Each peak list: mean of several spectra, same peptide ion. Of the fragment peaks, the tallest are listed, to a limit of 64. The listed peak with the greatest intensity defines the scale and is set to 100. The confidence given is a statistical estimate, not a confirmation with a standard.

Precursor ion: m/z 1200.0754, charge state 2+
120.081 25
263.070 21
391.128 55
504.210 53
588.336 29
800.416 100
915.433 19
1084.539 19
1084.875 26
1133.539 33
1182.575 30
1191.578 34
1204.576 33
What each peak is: 120.081 Imm-F; 263.070 b2; 391.128 b3; 504.210 b4; 588.336 y6; 800.416 y8; 915.433 y9; 1133.539 y11; 1191.578 precursor-17^2; 1204.576 y12
Shortlist:
* DM[Oxidation]QISTVYLQAFADPDGDGLVK, 90%
Modifications: oxidation on M2
Calculated monoisotopic mass: 2398.1362 Da
Matched intensity: 84%
Bonds covered: 8 of 21

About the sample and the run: The material is from Escherichia coli. Ions fragmented via HCD.